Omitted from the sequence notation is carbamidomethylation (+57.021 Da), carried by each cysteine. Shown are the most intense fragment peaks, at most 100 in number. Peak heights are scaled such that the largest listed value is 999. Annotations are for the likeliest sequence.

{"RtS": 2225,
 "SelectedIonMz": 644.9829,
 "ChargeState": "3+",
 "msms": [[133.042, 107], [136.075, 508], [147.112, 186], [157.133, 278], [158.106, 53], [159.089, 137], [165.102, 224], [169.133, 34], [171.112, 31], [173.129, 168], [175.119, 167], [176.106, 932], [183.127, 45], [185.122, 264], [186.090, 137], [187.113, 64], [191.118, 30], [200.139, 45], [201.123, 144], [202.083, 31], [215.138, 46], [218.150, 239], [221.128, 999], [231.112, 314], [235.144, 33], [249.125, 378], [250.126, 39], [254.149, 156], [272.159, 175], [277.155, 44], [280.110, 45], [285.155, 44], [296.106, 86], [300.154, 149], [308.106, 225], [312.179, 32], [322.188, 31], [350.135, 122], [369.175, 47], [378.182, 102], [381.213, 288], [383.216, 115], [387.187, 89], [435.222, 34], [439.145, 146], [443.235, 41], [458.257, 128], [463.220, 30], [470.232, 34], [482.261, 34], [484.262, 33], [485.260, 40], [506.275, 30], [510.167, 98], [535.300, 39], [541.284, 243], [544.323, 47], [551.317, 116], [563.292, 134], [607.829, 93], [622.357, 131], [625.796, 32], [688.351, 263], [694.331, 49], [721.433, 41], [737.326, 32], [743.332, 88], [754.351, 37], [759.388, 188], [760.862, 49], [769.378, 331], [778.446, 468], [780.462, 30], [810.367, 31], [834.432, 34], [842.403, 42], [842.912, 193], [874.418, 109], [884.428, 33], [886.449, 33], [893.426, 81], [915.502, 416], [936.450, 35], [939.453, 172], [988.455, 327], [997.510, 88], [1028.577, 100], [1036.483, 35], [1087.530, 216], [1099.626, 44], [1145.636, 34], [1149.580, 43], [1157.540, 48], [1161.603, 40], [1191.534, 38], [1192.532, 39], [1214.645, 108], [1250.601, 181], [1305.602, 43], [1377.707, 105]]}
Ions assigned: 147.112: y1 +K, 218.150: y2 +A, 381.213: y3 +Y, 551.317: y5 +GI, 622.357: y6 +A, 721.433: y7 +V, 778.446: y8 +G, 915.502: y9 +H, 458.257: y9++, 1028.577: y10 +L, 1099.626: y11 +A, 1214.645: y12 +D, 607.829: y12++, 1377.707: y13 +Y, 769.378: y14++ +C, 842.912: y15++ +F, 893.426: y16++ +T, 249.125: b2 +FT, 200.139: y2-H2O, 201.123: y2-NH3, 760.862: y14-NH3++, 884.428: y16-H2O++, 231.112: b2-H2O, 378.182: b3-H2O, 221.128: a2, 171.112: int. VA, 277.155: int. IY, 280.110: int. FC-CO, 285.155: int. GVAG, 300.154: int. DAL, 308.106: int. FC, 322.188: int. ALH, 350.135: int. YDA, 463.220: int. YDAL, 510.167: int. CYDA, 133.042: C(cam) immonium, 136.075: Y immonium
Possible peptides:
1. FTFCYDALHGVAGIYAK, 0.99
Formula: C91H129N21O24S; Monoisotopic mass: 1931.9240 Da; Precursor error: +1.5 ppm; Matched intensity: 50%; Bond coverage: 15 of 16; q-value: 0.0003; Precursor neutral mass: 1931.927 Da; Residues the ladder does not order: G13-I14
Likely interfering peptide: LASLADLYVNDAFGTAHR, charge 3, m/z 645.33; its peaks: 175.119: y1, 272.159: b3, 312.179: y2, 383.216: y3, 484.262: y4, 541.284: y5, 688.351: y6, 759.388: y7, 874.418: y8, 988.455: y9, 1087.530: y10

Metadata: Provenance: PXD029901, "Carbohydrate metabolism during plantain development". Organism(s): Musa AAB Group. Fruit pulp proteomes of two plantain banana cultivars were followed from bunch emergence to maturity to study starch and sugar synthesis and breakdown. Five plants per cultivar were sampled repeatedly, one fruit per plant, at successive weeks after bunch emergence (6 to 12 weeks analysed by proteomics), combined with metabolite quantification and flux modelling. Sample conditions: material: fruit pulp; extract: phenol extraction, ammonium acetate precipitation, tryptic digest. Proteolysis was carried out with trypsin. Mass spectrometer: Q Exactive.